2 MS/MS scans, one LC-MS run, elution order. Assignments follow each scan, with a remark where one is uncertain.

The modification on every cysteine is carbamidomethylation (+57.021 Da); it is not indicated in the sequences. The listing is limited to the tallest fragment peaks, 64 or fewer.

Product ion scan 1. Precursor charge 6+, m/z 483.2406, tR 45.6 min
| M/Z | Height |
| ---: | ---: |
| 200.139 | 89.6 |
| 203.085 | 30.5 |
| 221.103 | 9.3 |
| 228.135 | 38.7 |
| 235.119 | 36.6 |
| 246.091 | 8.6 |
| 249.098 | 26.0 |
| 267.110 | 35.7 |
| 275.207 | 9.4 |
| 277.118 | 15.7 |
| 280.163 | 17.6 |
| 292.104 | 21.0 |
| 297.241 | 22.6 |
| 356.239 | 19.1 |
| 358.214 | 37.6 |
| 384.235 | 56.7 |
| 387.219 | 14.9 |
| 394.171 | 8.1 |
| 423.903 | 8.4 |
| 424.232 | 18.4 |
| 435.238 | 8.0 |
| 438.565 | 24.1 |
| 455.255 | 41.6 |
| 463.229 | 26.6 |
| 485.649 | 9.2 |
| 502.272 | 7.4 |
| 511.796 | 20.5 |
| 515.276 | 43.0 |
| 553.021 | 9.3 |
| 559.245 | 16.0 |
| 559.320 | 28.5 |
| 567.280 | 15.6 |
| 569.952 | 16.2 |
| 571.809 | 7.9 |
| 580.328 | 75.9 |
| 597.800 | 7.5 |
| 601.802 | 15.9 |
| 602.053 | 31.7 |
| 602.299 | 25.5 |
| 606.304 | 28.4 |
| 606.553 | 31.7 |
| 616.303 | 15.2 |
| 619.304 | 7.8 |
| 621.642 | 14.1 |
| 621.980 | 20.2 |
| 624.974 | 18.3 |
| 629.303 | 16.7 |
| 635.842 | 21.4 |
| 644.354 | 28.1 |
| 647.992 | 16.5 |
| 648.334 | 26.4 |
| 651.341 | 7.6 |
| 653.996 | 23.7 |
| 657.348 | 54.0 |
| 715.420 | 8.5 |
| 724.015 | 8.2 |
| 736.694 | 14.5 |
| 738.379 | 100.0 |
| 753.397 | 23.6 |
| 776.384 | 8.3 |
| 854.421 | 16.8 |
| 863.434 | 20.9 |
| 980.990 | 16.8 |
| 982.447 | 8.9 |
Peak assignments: y6 (715.420), y6^2 (358.214), y8^2 (455.255), y9^2 (511.796), y10^2 (580.328), y10^3 (387.219), y11^2 (644.354), b3 (228.135), y10-NH3^2 (571.809), y11-NH3^2 (635.842), a3 (200.139), internal PVEH (463.229)
Best match: GVAM[Oxidation]NPVEHPHGGGNHQHIGHPSTVRR, likely, 80%; else GVAMNPVEHPHGGGNH[Oxidation]QHIGHPSTVRR, long shot, 5%; else another sequence or form, long shot, 15%
Positional isomers that this scan does not fully resolve.

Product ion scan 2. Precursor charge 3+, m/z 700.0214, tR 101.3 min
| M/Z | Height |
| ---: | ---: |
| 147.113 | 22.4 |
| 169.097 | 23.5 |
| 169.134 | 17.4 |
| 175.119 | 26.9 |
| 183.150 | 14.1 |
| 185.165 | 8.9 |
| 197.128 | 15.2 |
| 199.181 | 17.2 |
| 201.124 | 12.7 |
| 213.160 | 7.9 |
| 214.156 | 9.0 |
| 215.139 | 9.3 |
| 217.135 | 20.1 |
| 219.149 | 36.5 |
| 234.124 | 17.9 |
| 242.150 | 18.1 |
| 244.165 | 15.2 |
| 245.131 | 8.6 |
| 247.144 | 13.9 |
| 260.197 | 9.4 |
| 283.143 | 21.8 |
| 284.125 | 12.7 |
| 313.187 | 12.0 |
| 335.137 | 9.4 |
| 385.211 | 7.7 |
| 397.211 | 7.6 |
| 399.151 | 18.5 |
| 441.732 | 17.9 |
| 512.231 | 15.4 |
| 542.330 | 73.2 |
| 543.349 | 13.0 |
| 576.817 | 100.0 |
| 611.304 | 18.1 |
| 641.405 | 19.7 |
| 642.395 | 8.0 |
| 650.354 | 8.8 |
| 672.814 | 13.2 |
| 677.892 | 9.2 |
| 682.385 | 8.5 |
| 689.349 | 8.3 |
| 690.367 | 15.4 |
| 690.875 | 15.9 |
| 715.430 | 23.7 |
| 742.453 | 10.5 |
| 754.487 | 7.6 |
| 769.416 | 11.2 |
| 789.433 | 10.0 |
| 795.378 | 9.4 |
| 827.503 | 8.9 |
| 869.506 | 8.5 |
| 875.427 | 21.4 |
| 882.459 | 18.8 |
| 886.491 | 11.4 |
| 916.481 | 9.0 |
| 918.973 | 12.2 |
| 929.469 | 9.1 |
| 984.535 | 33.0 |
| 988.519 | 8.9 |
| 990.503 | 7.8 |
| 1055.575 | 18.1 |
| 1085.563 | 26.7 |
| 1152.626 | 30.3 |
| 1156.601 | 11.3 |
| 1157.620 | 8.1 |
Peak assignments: y1 (175.119), y6 (769.416), y6^2 (385.211), y7 (916.481), y10 (1157.620), y16^2 (918.973), a2 (234.124)
Best match: NFTTSFKDGLAFCALIHR, likely, 80%; else another sequence or form, long shot, 20%

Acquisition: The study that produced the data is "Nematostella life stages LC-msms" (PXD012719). Organism: Nematostella vectensis. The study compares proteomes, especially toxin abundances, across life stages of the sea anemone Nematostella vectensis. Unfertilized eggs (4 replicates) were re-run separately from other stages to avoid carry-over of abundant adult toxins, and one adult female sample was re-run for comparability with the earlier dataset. Enzymatic digestion was performed using trypsin. Fragment spectra were generated by HCD and measured on Q Exactive.